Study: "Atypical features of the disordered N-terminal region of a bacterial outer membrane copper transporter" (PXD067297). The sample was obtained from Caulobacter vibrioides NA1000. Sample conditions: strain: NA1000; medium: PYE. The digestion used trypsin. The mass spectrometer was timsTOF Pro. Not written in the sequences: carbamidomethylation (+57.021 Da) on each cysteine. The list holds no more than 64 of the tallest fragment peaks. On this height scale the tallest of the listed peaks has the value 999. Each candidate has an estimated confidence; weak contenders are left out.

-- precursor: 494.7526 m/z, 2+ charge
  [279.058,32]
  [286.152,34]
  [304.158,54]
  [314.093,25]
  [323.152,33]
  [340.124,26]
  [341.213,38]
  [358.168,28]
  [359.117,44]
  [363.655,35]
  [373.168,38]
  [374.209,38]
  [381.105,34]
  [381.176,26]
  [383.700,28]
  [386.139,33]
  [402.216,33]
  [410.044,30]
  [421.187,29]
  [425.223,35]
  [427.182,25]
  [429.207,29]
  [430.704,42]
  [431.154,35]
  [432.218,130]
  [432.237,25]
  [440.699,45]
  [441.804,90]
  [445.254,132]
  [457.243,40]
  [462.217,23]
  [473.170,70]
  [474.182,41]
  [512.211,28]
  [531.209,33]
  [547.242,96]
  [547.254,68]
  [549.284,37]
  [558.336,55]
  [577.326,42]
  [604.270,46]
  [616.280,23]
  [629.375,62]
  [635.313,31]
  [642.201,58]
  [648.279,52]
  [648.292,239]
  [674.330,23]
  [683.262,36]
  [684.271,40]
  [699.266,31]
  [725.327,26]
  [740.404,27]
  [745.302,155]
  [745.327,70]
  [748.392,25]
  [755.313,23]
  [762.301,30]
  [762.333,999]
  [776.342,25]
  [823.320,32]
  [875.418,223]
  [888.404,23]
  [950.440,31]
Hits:
  IINTDAEGR - 0.99
PTMs: none
Formula: C40H69N13O16
Explained intensity: 47%
Species: Caulobacter vibrioides
Neutral mass: 987.491 Da
Specificity: one end was not made by the enzyme
Marked peaks:
m/z 432.218: y4+
m/z 547.242: y5+
m/z 648.292: y6+
m/z 762.333: y7+
m/z 875.418: y8+
m/z 341.213: b3+
m/z 745.302: y7-NH3+
m/z 429.207: y8-H2O++